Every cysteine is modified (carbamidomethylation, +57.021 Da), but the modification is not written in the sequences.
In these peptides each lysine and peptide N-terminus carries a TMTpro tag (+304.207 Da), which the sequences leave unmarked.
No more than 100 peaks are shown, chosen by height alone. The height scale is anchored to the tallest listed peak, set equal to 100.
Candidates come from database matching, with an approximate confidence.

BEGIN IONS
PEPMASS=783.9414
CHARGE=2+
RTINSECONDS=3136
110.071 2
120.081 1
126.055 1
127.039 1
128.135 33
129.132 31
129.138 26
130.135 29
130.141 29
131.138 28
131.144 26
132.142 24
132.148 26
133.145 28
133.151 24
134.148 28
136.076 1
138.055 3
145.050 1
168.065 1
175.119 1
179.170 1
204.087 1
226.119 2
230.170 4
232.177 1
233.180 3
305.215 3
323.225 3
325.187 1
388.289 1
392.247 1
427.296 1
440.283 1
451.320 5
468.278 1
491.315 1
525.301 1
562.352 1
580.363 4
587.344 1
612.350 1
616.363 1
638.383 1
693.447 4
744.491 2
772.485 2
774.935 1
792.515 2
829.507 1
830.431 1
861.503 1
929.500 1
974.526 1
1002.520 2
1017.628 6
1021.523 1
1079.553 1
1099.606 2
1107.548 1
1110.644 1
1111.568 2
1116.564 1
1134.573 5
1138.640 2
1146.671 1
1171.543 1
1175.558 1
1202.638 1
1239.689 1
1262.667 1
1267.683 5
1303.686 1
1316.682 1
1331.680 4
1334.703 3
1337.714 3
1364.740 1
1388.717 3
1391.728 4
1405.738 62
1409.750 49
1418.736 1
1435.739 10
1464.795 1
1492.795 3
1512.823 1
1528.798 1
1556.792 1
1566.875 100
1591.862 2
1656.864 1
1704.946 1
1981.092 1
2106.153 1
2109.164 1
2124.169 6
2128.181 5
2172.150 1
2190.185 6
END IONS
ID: YGLVGGEGGK, carrying a sodium ion in place of a proton (+21.982 Da) at an undetermined site, 40%; else another sequence or form, 60%
Measured neutral mass: 1565.868 Da
What each peak is: y1 451.320, y6 830.431, y7 929.500, y9 1099.606, b1 468.278, b2 525.301, b3 638.383, b7 1002.520, b9 1116.564, y2-NH3 491.315, a1 440.283, a7 974.526, prec-H2O 2+ 774.935, prec 1566.875, immonium Y 136.076, tag ion 305.215, tag reporter 128.135, tag reporter 129.132, tag reporter 129.138, tag reporter 130.135, tag reporter 130.141, tag reporter 131.138, tag reporter 131.144, tag reporter 132.142, tag reporter 132.148, tag reporter 133.145, tag reporter 133.151, tag reporter 134.148

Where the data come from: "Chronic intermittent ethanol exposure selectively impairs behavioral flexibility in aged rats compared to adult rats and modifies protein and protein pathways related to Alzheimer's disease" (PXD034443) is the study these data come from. The biological material was derived from Rattus norvegicus. Cleavage enzyme: trypsin. Instrument | Q Exactive HF.